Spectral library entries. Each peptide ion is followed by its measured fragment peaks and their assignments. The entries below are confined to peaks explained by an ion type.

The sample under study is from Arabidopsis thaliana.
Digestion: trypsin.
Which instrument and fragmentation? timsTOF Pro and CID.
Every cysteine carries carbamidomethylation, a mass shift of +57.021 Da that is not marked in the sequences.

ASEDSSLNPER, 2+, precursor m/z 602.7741
270.113 12 b3-H2O+
304.166 13 y2+
401.216 42 y3+
403.149 17 b4+
515.267 100 y4+
628.352 67 y5+
715.382 75 y6+
802.415 71 y7+
917.442 93 y8+
1046.491 35 y9+
P(correct): 99%

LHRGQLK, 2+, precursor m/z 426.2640
251.155 5 b2+
260.203 3 y2+
361.213 15 y6-NH3++
370.247 5 y3-H2O+
407.257 10 b3+
417.754 9 precursor-NH3++
436.284 4 a4+
445.281 7 y4+
447.258 5 b4-NH3+
464.282 11 b4+
479.252 14 internal HRGQ
564.345 50 a5+
575.312 17 b5-NH3+
584.357 15 y5-NH3+
592.338 100 b5+
601.387 35 y5+
721.431 22 y6-NH3+
738.445 80 y6+
851.533 74 precursor+
P(correct): 99%

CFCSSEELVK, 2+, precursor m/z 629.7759
246.184 15 y2+
280.112 59 a2+
308.114 11 b2+
468.142 49 b3+
617.348 12 y5+
704.380 31 y6+
791.424 85 y7+
951.462 100 y8+
P(correct): 99%